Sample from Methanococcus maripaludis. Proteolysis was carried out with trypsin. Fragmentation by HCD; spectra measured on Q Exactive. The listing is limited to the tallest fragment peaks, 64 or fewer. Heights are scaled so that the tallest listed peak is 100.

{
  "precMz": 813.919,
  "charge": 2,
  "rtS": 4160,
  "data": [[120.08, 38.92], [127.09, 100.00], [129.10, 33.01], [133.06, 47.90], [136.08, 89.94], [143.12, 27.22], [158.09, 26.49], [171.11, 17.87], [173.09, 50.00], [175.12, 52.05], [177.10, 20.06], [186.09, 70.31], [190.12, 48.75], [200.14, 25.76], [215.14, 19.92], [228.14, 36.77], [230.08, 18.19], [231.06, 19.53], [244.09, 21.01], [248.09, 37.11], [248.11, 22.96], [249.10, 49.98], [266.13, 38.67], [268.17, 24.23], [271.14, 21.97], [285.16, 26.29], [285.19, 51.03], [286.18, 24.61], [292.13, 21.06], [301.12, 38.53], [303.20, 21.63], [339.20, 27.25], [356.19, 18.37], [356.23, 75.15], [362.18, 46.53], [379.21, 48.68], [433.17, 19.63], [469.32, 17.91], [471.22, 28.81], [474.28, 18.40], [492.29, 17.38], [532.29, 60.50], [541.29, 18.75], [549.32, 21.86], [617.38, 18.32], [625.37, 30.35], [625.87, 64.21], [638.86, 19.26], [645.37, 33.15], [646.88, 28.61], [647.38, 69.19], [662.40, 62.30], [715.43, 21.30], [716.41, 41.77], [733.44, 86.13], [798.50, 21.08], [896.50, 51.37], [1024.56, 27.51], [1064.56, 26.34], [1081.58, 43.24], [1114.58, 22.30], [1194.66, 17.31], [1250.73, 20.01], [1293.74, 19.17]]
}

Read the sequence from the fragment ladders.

Precursor m/z 813.919, charge 2+, neutral mass 1625.823 Da.

The y ions, taken from the C-terminus, build up from water plus a proton (19.018):
y1 133.06: +114.04 = N
y2 248.09: +115.03 = D
y4 433.17: +185.08 = a gap consistent with A + N, or G + Q
Last y ion to whole peptide (MH+): 1193.66 = a gap that this step does not resolve

Start at 1.007 (a proton) and follow the b series from the N-terminus:
b2 266.13: +265.12 = a gap consistent with H + Q
b3 379.21: +113.08 = L/I
b4 492.29: +113.08 = L/I
b5 549.32: +57.03 = G
b6 662.40: +113.08 = L/I
b7 733.44: +71.04 = A
b8 896.50: +163.06 = Y
b9 1024.56: +128.06 = Q
b10 1081.58: +57.02 = G
b11 1194.66: +113.08 = L/I

So far the sequence reads [265.12 Da]LLGLAYQGL[185.08 Da]DN, with masses in place of the unread parts. L is written for L/I.

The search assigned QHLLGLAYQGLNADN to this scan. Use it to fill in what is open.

265.12 = QH (calculated 265.117)
185.08 = NA (calculated 185.080)
Peptide mass: 1625.816 Da (calculated).

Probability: 0.99
Ion assignments:
133.06 y_1
136.08 Imm-Y
143.12 int LG-CO
158.09 int QG-CO
171.11 int LG
186.09 int QG
200.14 int LN-CO
228.14 int LN
230.08 y_2-H2O
231.06 y_2-NH3
248.09 y_2
248.11 b_2-H2O
249.10 b_2-NH3
266.13 b_2
285.16 int GLN
292.13 int YQ
301.12 y_3-H2O
356.19 int GLNA
362.18 b_3-NH3
379.21 b_3
433.17 y_4
474.28 b_4-H2O
492.29 b_4
532.29 b_5-NH3
541.29 b_10++
549.32 b_5
645.37 b_6-NH3
662.40 b_6
715.43 b_7-H2O
716.41 b_7-NH3
733.44 b_7
896.50 b_8
1024.56 b_9
1064.56 b_10-NH3
1081.58 b_10
1194.66 b_11